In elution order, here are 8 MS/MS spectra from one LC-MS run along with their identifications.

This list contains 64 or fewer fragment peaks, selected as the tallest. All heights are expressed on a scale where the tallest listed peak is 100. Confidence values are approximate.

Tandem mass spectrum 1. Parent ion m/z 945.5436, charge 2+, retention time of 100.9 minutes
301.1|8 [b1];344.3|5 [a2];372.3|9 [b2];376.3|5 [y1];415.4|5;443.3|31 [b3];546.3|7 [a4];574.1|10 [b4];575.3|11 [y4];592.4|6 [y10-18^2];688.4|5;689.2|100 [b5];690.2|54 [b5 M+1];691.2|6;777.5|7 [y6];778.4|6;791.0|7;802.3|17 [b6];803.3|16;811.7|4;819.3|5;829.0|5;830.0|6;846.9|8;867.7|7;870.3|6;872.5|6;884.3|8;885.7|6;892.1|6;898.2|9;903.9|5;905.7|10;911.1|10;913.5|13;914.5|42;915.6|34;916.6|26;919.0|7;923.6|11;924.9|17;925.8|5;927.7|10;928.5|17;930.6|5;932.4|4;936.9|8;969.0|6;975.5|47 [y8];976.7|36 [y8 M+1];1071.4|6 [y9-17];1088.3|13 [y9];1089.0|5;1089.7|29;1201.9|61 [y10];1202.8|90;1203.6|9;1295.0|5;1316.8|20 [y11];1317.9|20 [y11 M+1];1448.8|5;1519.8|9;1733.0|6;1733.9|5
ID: [TMT6plex]-AAAMN[Deamidated]IIPTTTGAAK[TMT6plex] - 0.98
Mods: a TMT 6/10/11-plex tag on the N-terminus, deamidation on N5 and a TMT 6/10/11-plex tag on K15
Observed mass: 1889.073 Da

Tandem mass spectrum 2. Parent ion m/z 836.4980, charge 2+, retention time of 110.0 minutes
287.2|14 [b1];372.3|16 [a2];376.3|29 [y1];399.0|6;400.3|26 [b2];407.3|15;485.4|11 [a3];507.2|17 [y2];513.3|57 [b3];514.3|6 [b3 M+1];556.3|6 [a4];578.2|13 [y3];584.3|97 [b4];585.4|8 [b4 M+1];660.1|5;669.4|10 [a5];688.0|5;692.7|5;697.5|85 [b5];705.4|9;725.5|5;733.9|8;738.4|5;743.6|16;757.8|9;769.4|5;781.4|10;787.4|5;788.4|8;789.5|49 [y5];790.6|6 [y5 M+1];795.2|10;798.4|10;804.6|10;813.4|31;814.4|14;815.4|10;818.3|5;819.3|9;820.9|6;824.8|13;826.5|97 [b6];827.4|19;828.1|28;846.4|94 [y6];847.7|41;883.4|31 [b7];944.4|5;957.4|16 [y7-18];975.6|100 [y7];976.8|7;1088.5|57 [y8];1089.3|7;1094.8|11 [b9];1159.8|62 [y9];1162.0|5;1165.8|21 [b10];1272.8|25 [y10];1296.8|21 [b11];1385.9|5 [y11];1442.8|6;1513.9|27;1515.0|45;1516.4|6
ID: [TMT6plex]-GLLAIQ[Deamidated]GPNAMK[TMT6plex] - 0.99
Mods: a TMT 6/10/11-plex tag on the N-terminus, deamidation on Q6 and a TMT 6/10/11-plex tag on K12
Observed mass: 1670.981 Da

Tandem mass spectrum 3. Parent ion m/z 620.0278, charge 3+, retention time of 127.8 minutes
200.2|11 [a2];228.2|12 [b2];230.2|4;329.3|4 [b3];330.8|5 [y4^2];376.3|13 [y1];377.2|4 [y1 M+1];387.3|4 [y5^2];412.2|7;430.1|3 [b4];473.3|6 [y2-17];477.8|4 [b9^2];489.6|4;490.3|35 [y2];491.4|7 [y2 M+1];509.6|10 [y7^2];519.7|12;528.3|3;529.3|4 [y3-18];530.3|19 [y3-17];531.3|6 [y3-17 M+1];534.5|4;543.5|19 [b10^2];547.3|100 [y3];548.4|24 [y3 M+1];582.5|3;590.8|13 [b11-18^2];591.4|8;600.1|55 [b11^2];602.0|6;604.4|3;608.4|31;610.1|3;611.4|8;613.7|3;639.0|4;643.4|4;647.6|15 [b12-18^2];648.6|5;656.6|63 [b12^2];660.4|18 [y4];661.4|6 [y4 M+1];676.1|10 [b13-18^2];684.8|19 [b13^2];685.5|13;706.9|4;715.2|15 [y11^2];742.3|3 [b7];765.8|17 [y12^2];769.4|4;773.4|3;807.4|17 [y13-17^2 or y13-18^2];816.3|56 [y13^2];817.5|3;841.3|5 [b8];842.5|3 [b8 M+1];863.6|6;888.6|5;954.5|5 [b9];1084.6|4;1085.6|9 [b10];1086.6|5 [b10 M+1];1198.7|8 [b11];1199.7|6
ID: NLTTPNTVIMLIGNK[TMT6plex] - 0.99
Mods: a TMT 6/10/11-plex tag on K15
Observed mass: 1857.062 Da

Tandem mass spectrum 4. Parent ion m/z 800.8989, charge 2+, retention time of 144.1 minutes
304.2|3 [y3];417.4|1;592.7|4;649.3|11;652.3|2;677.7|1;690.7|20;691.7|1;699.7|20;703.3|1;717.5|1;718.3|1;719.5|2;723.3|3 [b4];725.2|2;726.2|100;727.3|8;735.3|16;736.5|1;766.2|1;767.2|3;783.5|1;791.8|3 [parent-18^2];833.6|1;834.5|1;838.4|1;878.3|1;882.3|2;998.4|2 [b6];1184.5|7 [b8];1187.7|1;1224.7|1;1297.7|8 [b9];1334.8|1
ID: [TMT6plex]-QFFADC[Carbamidomethyl]GEITAL - 0.90
Mods: a TMT 6/10/11-plex tag on the N-terminus and carbamidomethylation on C6
Observed mass: 1599.783 Da

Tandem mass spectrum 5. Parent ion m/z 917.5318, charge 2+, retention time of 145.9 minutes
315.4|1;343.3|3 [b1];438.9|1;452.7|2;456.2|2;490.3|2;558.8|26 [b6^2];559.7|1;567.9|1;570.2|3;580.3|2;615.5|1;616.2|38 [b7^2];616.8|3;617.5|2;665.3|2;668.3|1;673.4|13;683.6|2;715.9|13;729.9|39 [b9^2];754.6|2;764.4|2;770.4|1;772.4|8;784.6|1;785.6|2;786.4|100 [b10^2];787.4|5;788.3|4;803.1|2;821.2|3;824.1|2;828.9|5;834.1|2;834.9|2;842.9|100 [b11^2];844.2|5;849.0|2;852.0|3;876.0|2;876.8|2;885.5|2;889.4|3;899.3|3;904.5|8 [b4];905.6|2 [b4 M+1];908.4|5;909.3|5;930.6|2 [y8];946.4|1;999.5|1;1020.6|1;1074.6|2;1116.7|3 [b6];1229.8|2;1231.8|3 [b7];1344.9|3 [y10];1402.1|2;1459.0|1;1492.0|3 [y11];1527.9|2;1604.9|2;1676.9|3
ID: [TMT6plex]-LFGK[TMT6plex]PDDNLLIM - 0.99
Mods: a TMT 6/10/11-plex tag on the N-terminus and a TMT 6/10/11-plex tag on K4
Observed mass: 1833.049 Da

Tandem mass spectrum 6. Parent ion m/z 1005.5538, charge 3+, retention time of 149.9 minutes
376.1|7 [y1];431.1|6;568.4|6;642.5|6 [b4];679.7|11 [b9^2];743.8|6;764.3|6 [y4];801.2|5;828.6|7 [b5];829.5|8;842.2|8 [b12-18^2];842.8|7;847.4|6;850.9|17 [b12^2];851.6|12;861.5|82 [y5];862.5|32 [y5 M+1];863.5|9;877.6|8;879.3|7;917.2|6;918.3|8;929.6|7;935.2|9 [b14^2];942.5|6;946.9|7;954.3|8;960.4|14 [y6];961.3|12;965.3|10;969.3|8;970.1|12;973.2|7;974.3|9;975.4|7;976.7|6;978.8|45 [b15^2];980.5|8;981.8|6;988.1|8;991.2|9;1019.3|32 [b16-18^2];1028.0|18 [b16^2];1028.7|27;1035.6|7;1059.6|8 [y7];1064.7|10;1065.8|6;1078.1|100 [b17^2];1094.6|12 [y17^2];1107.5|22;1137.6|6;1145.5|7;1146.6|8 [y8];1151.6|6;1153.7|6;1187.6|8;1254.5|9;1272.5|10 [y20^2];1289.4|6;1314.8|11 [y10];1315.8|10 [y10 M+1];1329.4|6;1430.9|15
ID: [TMT6plex]-EIGLWFRPEEITPASVVPC[Carbamidomethyl]IN[Deamidated]K[TMT6plex] - 0.95
Mods: a TMT 6/10/11-plex tag on the N-terminus, carbamidomethylation on C19, deamidation on N21 and a TMT 6/10/11-plex tag on K22
Observed mass: 3013.640 Da

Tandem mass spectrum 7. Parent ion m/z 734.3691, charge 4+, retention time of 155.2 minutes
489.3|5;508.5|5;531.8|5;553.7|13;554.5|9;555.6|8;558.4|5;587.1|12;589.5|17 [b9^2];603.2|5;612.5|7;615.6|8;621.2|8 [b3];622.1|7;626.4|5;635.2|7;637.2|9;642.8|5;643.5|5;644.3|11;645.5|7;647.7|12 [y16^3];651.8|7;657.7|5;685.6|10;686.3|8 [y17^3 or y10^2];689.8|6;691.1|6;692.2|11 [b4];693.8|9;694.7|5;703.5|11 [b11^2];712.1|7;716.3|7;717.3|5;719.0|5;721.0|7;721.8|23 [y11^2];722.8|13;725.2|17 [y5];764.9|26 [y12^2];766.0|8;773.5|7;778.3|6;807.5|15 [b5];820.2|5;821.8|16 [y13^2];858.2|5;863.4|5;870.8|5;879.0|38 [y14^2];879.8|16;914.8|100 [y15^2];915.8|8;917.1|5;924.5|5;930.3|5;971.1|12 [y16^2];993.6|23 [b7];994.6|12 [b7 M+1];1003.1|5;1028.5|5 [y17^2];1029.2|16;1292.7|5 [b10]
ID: [TMT6plex]-FMLADADLADLSAFIEQQEHFHR isolated at M+1 - 0.99
Mods: a TMT 6/10/11-plex tag on the N-terminus
Observed mass: 2933.447 Da (M+1 peak)

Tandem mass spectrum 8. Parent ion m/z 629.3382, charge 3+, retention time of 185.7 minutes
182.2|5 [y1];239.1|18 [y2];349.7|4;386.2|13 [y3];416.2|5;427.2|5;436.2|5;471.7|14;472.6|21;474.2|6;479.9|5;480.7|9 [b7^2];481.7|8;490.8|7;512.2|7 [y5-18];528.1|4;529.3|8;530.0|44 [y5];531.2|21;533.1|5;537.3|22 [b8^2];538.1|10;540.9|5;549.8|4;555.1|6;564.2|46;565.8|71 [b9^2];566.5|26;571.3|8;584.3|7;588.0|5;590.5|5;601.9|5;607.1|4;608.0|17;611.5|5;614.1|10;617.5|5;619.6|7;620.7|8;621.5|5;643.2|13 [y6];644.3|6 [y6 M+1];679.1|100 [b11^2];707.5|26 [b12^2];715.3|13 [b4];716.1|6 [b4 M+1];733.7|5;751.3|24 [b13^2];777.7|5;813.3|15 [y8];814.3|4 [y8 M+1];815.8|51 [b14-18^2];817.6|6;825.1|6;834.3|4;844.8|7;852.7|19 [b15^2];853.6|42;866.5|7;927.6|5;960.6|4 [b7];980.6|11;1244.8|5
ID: [TMT6plex]-LC[Carbamidomethyl]LVSSALGLLGSM[Oxidation]GY - 0.90
Mods: a TMT 6/10/11-plex tag on the N-terminus, carbamidomethylation on C2 and oxidation on M14
Observed mass: 1884.993 Da

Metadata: The sample comes from Paratrimastix pyriformis. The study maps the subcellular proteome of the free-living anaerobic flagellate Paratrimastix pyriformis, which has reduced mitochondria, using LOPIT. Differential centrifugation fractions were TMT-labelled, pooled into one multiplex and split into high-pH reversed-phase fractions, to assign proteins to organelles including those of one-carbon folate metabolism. The sample: material: cells; tmt channels: differential centrifugation subcellular fractions (LOPIT). Enzymatic digestion was performed using trypsin. Mass spectrometer Orbitrap Fusion, fragmentation CID. Fragments were measured at unit resolution, so match them within 0.5 m/z.